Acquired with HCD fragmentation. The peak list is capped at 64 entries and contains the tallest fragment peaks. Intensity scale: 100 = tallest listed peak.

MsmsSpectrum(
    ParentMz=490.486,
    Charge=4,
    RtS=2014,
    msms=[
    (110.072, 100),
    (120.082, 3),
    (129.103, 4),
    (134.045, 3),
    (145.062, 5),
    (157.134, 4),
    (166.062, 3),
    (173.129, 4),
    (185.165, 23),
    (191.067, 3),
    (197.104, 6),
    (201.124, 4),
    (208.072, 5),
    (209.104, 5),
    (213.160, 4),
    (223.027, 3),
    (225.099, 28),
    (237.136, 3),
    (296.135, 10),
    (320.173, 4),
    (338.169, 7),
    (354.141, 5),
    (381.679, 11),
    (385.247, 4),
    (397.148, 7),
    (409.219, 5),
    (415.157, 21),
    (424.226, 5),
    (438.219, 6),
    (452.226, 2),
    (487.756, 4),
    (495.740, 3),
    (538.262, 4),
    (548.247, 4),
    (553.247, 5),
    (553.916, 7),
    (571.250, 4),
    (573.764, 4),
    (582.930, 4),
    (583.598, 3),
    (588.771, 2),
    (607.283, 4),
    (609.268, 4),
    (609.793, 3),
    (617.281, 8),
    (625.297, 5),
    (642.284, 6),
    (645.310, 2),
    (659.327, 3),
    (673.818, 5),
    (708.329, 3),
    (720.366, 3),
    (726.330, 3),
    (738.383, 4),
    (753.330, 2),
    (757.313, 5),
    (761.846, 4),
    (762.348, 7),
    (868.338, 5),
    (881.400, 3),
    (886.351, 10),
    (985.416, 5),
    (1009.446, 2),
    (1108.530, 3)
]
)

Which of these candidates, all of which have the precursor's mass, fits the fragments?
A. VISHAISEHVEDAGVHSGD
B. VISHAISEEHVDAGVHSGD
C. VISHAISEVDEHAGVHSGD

Final answer: A, VISHAISEHVEDAGVHSGD.

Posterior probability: 99%
Ions assigned: 134.045 y1, 191.067 y2, 415.157 y4, 571.250 y6, 642.284 y7, 757.313 y8, 886.351 y9, 985.416 y10, 726.330 y14++, 761.846 y15++, 553.916 y16+++, 582.930 y17+++, 213.160 b2, 487.756 b9++, 659.327 b12++, 397.148 y4-H2O, 868.338 y9-H2O, 185.165 a2, 145.062 SG internal, 173.129 IS-CO internal, 197.104 SH-CO internal, 201.124 IS internal, 209.104 HA internal, 225.099 SH internal, 237.136 HV internal, 296.135 SHA internal, 354.141 SEH internal, 409.219 ISHA internal, 110.072 imm. H, 762.348 y15++ 13C